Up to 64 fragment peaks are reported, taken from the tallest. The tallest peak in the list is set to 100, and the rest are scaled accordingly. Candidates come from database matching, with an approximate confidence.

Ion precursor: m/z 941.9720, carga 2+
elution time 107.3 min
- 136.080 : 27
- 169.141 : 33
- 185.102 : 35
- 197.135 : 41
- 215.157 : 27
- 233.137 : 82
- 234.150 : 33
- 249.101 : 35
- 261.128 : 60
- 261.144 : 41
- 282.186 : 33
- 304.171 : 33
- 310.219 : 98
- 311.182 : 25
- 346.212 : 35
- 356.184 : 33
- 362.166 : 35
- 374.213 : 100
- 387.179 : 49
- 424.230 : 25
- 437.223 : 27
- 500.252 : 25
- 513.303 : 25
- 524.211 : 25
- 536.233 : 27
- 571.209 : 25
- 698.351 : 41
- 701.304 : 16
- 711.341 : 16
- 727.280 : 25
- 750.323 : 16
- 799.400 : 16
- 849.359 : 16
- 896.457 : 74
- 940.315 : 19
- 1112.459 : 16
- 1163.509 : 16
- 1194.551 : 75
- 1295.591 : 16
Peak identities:
  233.137 a2
  234.150 y2
  261.128 b2
  346.212 a3
  374.213 b3
  500.252 internal-PTGML
  698.351 y6
  799.400 y7
  896.457 y8
  1194.551 y11
  1295.591 y12
Top hit: M[+15.9949]LILTTPSNPTGMLYSK [tentative] or M[+15.9949]LILTTPSNPTGMIYSK [tentative]
The I/L forms fit the peaks equally well.

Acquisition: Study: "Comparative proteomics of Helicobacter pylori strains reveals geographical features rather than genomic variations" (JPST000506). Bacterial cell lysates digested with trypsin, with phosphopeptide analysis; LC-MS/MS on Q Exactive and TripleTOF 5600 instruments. Sample conditions: organism: Helicobacter pylori. The digestion used trypsin.